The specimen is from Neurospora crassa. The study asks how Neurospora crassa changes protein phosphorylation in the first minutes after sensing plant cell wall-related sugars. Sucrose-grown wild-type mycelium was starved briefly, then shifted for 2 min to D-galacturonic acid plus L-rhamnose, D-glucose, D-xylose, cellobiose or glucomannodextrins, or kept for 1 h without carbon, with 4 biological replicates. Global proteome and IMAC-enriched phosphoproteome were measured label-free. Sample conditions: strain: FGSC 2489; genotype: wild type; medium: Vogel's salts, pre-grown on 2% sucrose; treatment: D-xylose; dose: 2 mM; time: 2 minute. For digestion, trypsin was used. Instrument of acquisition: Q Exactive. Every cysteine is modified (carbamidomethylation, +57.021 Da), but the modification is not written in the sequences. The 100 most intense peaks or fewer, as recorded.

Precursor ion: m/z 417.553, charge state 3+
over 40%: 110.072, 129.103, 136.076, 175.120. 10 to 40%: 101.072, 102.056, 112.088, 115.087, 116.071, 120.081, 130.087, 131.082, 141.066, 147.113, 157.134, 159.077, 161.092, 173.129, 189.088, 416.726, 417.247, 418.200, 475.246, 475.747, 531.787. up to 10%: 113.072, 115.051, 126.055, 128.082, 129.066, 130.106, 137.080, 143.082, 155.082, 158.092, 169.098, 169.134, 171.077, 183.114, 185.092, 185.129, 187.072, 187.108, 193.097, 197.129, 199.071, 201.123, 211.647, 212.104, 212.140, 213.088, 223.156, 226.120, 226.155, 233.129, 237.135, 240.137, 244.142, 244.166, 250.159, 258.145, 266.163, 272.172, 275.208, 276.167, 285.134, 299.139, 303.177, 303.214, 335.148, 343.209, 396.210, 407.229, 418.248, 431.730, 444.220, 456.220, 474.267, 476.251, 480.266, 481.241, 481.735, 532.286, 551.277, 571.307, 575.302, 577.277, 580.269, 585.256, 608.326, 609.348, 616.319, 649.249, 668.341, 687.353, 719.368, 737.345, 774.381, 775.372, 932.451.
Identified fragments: 175.120 = y1, 475.246 = y9++, 161.092 = a2, 112.088 = imm. R-NH3, 531.787 = y10++, 475.747 = y9++ isotope, 189.088 = b2, 431.730 = y8++, 616.319 = y5-NH3, 158.092 = y1-NH3, 171.077 = b2-H2O, 575.302 = y11++, 532.286 = y10++ isotope, 774.381 = y7-NH3, 396.210 = y7++, 476.251 = y9++ 2nd isotope, 687.353 = y6-NH3, 932.451 = y9-NH3
Leading candidate: TSLSASASTNRR, secure, 99%
Formula: C48H87N19O20 | Protein's organism: Neurospora crassa | Precursor neutral mass: 1249.637 Da | Order not fixed by the main ion series: S6-R11